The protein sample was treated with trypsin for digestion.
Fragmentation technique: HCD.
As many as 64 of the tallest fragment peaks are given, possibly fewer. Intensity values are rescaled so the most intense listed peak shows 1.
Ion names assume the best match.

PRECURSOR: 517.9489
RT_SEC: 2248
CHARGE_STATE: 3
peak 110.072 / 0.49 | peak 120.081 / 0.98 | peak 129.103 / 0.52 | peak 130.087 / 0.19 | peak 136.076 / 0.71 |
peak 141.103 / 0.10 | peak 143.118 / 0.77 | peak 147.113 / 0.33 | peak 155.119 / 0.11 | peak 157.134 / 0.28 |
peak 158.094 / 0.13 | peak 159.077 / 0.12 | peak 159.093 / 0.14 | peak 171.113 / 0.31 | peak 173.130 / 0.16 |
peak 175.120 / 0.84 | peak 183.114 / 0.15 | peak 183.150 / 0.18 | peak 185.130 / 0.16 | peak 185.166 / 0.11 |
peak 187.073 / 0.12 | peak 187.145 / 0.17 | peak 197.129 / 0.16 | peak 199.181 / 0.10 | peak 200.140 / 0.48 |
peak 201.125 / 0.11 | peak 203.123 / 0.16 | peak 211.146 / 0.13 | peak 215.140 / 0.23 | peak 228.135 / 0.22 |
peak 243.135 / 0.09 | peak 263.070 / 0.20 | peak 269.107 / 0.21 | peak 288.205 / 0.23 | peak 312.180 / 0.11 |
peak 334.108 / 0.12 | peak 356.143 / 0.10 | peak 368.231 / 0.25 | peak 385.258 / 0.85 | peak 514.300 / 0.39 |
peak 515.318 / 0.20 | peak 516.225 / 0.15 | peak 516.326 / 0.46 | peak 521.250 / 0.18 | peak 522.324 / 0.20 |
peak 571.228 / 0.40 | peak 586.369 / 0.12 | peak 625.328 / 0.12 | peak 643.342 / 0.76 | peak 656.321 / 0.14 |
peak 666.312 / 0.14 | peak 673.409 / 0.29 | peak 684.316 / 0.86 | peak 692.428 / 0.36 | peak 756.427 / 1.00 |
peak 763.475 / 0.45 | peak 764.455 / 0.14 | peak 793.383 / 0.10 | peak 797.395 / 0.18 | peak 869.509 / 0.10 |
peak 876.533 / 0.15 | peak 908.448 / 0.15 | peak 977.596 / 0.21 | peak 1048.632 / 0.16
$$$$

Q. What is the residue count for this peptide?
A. 15 residues in total.

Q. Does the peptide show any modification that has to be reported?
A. Modified: yes (oxidation on M3).

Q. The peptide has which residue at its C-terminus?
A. Arginine, i.e. R.

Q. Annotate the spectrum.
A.
immonium H 110.072
a2 143.118
y1-NH3 158.094
b2 171.113
y1 175.120
y2 288.205
internal M[Oxidation]DA 334.108
y3-NH3 368.231
y3 385.258
y4 522.324
y6 692.428
y9 977.596
y10 1048.632

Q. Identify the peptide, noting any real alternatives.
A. AVM[Oxidation]DAATIAGLHPLR
Conf.: 99%

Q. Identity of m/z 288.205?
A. m/z 288.205 is due to y2, that is, the last 2 residues (LR), charge 1+.

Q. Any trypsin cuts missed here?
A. Zero.

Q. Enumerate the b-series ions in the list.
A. b2.